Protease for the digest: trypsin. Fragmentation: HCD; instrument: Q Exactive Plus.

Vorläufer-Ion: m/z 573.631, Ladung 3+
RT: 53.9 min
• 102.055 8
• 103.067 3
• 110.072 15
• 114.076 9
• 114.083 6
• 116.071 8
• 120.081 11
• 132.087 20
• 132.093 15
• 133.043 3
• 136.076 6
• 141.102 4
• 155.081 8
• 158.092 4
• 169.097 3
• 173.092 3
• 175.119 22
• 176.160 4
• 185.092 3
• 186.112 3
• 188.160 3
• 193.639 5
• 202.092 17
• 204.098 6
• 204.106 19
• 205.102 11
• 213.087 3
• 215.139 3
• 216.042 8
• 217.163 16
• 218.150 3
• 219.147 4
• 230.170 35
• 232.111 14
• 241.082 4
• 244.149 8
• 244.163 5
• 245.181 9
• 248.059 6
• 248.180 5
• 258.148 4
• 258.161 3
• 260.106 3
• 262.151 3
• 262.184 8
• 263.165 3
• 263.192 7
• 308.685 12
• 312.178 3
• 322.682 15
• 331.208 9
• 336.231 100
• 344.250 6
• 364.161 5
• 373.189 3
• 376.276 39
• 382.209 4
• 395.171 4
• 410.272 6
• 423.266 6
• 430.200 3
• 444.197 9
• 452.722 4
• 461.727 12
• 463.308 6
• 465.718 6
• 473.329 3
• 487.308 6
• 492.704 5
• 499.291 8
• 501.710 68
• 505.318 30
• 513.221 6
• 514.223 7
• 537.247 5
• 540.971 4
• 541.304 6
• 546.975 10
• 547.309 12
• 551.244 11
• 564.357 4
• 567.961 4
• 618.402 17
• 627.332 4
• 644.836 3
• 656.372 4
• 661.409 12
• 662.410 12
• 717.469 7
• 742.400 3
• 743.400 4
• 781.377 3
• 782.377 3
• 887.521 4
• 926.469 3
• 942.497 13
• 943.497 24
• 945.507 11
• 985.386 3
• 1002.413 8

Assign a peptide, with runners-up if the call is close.
[TMT6plex]-REEY[Phospho]DVLEK[TMT6plex]
P(correct): 99%

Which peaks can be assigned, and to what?
376.276 [y1 +K[TMT6plex]] | 505.318 [y2 +E] | 618.402 [y3 +L] | 717.469 [y4 +V] | 193.639 [b1(2+) +[TMT6plex]-R] | 258.161 [b2(2+) +E] | 322.682 [b3(2+) +E] | 444.197 [b4(2+) +Y[Phospho]] | 1002.413 [b5 +D] | 501.710 [b5(2+)] | 551.244 [b6(2+) +V] | 487.308 [y2-18] | 627.332 [b3-17] | 985.386 [b5-17] | 492.704 [b5-18(2+)] | 540.971 [p-98(3+)] | 567.961 [p-17(3+)] | 102.055 [imm(E)] | 136.076 [imm(Y)] | 216.042 [imm(Y(ph))] | 230.170 [whole tag] | 541.304 [p-98(3+) M+1]

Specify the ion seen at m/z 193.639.
The identity of the m/z 193.639 peak is b1(2+): the first residue (R), charge 2+.

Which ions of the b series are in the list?
b1, b2, b3, b4, b5 and b6.